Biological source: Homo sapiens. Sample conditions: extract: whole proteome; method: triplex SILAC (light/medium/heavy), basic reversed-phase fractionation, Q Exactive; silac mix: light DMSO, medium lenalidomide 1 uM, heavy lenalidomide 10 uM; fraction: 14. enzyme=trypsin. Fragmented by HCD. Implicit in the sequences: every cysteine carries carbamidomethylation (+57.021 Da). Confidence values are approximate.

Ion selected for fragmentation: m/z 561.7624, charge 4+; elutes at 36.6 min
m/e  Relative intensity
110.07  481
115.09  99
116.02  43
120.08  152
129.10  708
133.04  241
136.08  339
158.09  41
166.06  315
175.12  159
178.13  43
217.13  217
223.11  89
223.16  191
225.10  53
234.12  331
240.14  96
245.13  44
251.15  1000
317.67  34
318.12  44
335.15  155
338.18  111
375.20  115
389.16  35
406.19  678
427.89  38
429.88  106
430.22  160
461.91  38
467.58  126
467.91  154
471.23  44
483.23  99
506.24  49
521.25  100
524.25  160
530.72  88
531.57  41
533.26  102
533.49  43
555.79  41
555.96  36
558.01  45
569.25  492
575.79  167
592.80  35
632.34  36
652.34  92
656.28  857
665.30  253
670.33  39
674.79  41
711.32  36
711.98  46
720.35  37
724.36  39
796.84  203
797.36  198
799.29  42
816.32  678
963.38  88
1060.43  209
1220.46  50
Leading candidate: LHSGEKPFKCPFCSYACR (99%)
Neutral mass: 2243.020 Da | Residues whose order the peaks leave open: G4-E5
Identified fragments:
  175.12 y1
  335.15 y2
  406.19 y3
  569.25 y4
  656.28 y5
  816.32 y6
  963.38 y7
  1060.43 y8
  530.72 y8²⁺
  1220.46 y9
  674.79 y10²⁺
  796.84 y12²⁺
  531.57 y12³⁺
  665.30 y16³⁺
  533.49 y17⁴⁺
  251.15 b2
  338.18 b3
  524.25 b5
  652.34 b6
  375.20 b7²⁺
  592.80 b10²⁺
  427.89 b11³⁺
  158.09 y1-NH3
  318.12 y2-NH3
  389.16 y3-NH3
  799.29 y6-NH3
  506.24 b5-H2O
  317.67 b6-H2O²⁺
  223.16 a2
  217.13 PF-CO internal
  225.10 HS internal
  245.13 PF internal
  533.26 PFKC internal
  110.07 Imm-H
  120.08 Imm-F
  133.04 Imm-C(cam)
  136.08 Imm-Y